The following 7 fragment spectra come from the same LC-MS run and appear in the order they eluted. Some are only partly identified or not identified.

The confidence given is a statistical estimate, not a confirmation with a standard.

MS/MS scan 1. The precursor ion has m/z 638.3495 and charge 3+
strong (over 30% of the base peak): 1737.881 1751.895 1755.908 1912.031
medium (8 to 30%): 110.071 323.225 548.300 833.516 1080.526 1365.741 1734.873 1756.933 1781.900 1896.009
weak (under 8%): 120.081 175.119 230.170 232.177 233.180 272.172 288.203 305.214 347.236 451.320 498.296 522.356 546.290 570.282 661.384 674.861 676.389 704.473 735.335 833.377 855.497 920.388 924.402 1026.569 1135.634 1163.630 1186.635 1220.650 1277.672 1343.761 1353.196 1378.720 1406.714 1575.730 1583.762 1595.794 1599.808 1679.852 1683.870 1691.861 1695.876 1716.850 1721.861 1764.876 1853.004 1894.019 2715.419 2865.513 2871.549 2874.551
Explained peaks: 175.12 [y1], 272.17 [y2], 704.47 [y3], 833.52 [y4], 1343.76 [y9], 570.28 [b2], 1080.53 [b7], 305.21 [intact tag]
ID: (+304.21)-QDLPNADEK(+304.21)PR plus a sodium ion in place of a proton (+21.982 Da), site not determined
Assignment confidence: 40%

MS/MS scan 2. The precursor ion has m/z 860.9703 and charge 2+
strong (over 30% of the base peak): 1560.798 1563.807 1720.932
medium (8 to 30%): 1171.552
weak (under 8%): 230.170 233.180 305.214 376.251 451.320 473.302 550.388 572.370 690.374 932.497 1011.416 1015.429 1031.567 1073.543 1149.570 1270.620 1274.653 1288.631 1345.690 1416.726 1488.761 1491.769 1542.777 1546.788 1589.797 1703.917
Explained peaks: 451.32 [y1], 550.39 [y2], 932.50 [y6], 1031.57 [y7], 1274.65 [y9], 1345.69 [y10], 376.25 [b1], 690.37 [b4], 1171.55 [b9], 1270.62 [b10], 1720.93 [precursor], 305.21 [intact tag]
ID: (+304.21)-AANEVSSADVK(+304.21) with a sodium ion in place of a proton (+21.982 Da); the site is not settled
Assignment confidence: 40%

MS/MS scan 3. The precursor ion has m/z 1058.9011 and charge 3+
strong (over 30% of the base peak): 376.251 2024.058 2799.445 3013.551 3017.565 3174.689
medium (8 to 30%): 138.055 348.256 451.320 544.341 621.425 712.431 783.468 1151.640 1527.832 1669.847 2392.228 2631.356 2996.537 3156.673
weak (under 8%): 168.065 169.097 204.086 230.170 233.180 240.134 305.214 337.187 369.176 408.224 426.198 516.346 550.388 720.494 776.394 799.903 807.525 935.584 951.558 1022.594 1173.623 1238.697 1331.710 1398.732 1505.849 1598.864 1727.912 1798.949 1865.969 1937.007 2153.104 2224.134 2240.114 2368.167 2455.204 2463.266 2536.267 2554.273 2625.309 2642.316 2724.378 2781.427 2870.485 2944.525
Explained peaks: 451.32 [y1], 550.39 [y2], 621.43 [y3], 720.49 [y4], 807.53 [y5], 935.58 [y6], 1238.70 [y9], 1505.85 [y12], 1727.91 [y14], 1798.95 [y15], 2153.10 [y18], 2224.13 [y19], 2392.23 [y21], 2463.27 [y22], 2631.36 [y24], 2799.45 [y26], 376.25 [b1], 544.34 [b3], 712.43 [b5], 783.47 [b6], 951.56 [b8], 1022.59 [b9], 1151.64 [b10], 1669.85 [b15], 1865.97 [b17], 1937.01 [b18], 2240.11 [b21], 2368.17 [b22], 2455.20 [b23], 2554.27 [b24], 2625.31 [b25], 2724.38 [b26], 2781.43 [y26-H2O], 2536.27 [b24-H2O], 348.26 [a1], 516.35 [a3], 3174.69 [precursor], 169.10 [int. PA], 240.13 [int. APA], 337.19 [int. PAPA], 369.18 [int. PAAE], 408.22 [int. PAPAA], 426.20 [int. AEPQ], 305.21 [intact tag]
ID: (+304.21)-APAPAAPAAEPQAEAPVASSEQSVAVK(+304.21) with a sodium ion in place of a proton (+21.982 Da); the site is not settled
Assignment confidence: 90%
Protein match: Brain acid soluble protein 1 (Basp1, Q05175); Protein's organism: Rattus norvegicus

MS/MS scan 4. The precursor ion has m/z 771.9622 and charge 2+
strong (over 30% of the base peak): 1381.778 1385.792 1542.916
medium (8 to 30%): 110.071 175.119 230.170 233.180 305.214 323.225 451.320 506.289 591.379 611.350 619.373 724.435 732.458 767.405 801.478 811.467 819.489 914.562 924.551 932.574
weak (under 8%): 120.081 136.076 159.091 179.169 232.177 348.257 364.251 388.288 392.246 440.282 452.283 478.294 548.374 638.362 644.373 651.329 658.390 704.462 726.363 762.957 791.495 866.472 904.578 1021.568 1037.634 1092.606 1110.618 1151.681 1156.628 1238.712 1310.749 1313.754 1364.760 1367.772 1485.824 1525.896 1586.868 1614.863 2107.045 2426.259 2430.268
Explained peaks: 451.32 [y1], 611.35 [y2], 724.44 [y3], 811.47 [y4], 924.55 [y5], 1037.63 [y6], 1151.68 [y7], 392.25 [b1], 506.29 [b2], 619.37 [b3], 732.46 [b4], 819.49 [b5], 932.57 [b6], 1092.61 [b7], 801.48 [b5-H2O], 914.56 [b6-H2O], 364.25 [a1], 478.29 [a2], 591.38 [a3], 704.46 [a4], 791.50 [a5], 904.58 [a6], 762.96 [precursor-H2O^2], 1542.92 [precursor], 305.21 [intact tag]
ID: (+304.21)-SNLLSIC(+57.02)K(+304.21)
Assignment confidence: 99%
Molecular formula: C55[13C]14H121N13[15N]4O19S; Termini: one end was not made by the enzyme

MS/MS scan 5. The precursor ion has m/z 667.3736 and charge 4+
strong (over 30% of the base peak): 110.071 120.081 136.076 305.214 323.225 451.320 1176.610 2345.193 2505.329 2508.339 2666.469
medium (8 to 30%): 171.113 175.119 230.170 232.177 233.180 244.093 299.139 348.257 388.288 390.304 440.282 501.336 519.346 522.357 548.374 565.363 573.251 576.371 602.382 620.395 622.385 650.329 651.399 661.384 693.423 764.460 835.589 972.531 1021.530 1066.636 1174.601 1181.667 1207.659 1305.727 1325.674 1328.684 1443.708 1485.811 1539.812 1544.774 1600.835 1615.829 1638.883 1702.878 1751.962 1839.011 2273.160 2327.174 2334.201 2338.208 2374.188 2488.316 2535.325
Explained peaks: 451.32 [y1], 522.36 [y2], 651.40 [y3], 972.53 [y6], 1485.81 [y11], 1600.84 [y12], 1066.64 [b4], 1181.67 [b5], 1751.96 [b11], 2666.47 [precursor], 305.21 [intact tag]
ID: (+304.21)-K(+304.21)VDDDLGTIEGLEEAK(+304.21) with a sodium ion in place of a proton (+21.982 Da); the site is not settled
Assignment confidence: 40%

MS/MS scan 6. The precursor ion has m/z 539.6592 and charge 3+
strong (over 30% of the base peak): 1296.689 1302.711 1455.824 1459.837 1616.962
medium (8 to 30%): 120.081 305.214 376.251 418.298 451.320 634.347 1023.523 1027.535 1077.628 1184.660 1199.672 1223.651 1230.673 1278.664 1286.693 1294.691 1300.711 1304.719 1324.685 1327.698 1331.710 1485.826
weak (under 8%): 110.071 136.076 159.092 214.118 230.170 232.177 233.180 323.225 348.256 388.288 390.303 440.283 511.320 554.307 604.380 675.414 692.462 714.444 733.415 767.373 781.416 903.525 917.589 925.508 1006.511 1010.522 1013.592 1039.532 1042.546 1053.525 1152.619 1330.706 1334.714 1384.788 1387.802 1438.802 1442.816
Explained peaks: 451.32 [y1], 692.46 [y3], 1013.59 [y6], 1199.67 [y7], 418.30 [b1], 604.38 [b2], 675.41 [b3], 925.51 [b5], 390.30 [a1], 1616.96 [precursor], 159.09 [immonium W], 305.21 [intact tag]
ID: (+304.21)-LWAVELQK(+304.21) and a sodium ion in place of a proton (+21.982 Da), position not fixed by the fragments
Assignment confidence: 40%

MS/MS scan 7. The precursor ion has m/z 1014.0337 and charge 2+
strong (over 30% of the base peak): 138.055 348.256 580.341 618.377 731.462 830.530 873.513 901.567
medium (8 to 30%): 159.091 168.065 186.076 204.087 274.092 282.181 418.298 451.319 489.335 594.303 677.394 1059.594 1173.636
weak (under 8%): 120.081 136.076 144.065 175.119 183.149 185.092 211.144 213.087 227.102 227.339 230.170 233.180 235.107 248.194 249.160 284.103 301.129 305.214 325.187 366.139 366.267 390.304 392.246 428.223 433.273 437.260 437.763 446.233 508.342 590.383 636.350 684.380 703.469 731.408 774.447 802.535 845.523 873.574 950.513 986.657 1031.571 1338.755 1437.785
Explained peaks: 433.27 [b2], 580.34 [b3], 677.39 [b4], 774.45 [b5], 873.51 [b6], 1059.59 [b7], 1173.64 [b8], 1437.79 [b11-NH3], 845.52 [a6], 282.18 [int. PLA], 325.19 [int. NPL], 594.30 [int. PPVWN], 120.08 [immonium F], 136.08 [immonium Y], 159.09 [immonium W], 305.21 [intact tag]
ID: (+304.21)-GAFPPVWNPLAYLDY
Assignment confidence: 99%
Molecular formula: C94[13C]7H140N18[15N]2O24; Protein match: Amine oxidase [flavin-containing] A (Maoa, P21396); Protein's organism: Rattus norvegicus; Termini: one end was not made by the enzyme

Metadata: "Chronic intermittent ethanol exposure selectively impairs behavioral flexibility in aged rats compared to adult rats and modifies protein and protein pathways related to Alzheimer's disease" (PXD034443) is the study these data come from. Species: Rattus norvegicus. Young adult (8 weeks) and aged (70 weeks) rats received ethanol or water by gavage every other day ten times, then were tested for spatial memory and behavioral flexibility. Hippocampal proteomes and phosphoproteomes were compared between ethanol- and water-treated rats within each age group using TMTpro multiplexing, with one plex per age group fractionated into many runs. Recorded for this sample: material: hippocampus; time: aged (70 weeks old at start); tmt mix: ethanol gavage and water gavage rats; fraction: 18. Digestion: trypsin. The spectra were recorded on Q Exactive HF.